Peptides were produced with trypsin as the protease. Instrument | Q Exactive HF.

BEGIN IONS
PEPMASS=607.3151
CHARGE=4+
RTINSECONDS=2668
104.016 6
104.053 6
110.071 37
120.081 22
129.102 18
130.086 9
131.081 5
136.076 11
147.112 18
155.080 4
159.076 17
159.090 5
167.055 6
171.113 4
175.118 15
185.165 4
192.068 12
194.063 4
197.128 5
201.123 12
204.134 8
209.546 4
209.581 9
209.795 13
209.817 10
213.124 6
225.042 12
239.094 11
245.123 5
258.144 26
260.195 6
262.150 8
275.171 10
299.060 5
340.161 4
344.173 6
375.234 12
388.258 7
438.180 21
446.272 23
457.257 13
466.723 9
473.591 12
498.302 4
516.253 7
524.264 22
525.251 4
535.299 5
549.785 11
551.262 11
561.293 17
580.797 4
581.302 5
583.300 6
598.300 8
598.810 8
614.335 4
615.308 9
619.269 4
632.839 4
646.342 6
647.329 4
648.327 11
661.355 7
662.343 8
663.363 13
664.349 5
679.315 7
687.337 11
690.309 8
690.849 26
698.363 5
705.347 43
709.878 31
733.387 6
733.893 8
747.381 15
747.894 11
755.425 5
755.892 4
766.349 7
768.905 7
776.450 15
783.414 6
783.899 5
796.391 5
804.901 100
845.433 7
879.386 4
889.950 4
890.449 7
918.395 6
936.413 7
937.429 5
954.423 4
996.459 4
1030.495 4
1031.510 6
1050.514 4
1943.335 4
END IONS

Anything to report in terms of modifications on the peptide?
The answer is no.

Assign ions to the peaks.
imm Y 136.076; y1 175.118; y2-17 245.123; int(IGS) 258.144; y2 262.150; y7-18^2 344.173; y3 375.234; y4 446.272; b4 498.302; b8^2 524.264; y5 561.293; b9^2 580.797; b9^2 iso1 581.302; y6 648.327; b10^2 662.343; y7-18 687.337; b11^2 690.849; y7 705.347; b12^2 747.381; b13-17^2 796.391; b13^2 804.901; b15^2 889.950; b15^2 iso1 890.449; b8-17 1030.495

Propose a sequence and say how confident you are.
LLRDDRYDIYGLDIGSDAISR - 0.99

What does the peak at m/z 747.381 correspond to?
At m/z 747.381: b12^2, corresponding to the first 12 residues (LLRDDRYDIYGL), charge 2+.

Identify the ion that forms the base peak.
mz=804.901; ion=b13^2; description=the first 13 residues (LLRDDRYDIYGLD), charge 2+

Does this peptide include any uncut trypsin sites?
Yes; the enzyme missed 2, after R3 and R6.

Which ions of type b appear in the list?
b4, b8, b9, b10, b11, b12, b13 and b15.